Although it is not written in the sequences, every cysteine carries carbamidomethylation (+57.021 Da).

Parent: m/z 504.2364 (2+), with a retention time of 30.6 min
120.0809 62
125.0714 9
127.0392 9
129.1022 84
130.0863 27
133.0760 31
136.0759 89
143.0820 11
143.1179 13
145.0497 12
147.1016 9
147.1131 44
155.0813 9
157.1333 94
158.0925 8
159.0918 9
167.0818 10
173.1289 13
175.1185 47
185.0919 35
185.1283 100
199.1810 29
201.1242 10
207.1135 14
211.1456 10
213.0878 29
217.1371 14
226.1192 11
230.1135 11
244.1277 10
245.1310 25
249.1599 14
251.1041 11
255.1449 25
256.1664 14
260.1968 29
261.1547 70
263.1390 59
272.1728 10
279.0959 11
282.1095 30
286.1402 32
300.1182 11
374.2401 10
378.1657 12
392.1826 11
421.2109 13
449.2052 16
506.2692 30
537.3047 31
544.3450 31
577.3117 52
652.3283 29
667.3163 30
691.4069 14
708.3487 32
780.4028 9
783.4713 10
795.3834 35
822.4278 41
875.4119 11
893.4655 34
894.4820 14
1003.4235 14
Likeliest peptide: DPSMASFPR - secure
Calculated monoisotopic mass: 1006.4542 Da | Precursor mass error: +4.0 ppm | Explained intensity: 26% | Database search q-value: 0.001 | Species: Homo sapiens
Fragment annotation: immonium F at 120.0809, y1-NH3 at 158.0925, y1 at 175.1185, a2 at 185.0919, b2 at 213.0878, y4-NH3²⁺ at 245.1310, y2-NH3 at 255.1449, y2 at 272.1728, b3-H2O at 282.1095, b3 at 300.1182, y4 at 506.2692, y5 at 577.3117, y6 at 708.3487, y7 at 795.3834, y8-NH3 at 875.4119

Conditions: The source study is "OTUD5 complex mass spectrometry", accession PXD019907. The sample was obtained from Homo sapiens. Nuclear extracts of stable Flag-OTUD5 Hep3B cells; anti-Flag M2 bead immunoprecipitation; LC-MS/MS on Q Exactive HF (75 min gradient). Sample details: strain: Hep3B; material: nuclear extract; genotype: stable Flag-OTUD5 overexpression; treatment: bait: Flag-OTUD5; medium: DMEM with 10% FBS; extract: anti-Flag M2 immunoprecipitation. enzyme=trypsin. The instrument in this experiment was Q Exactive HF; ions were fragmented by HCD.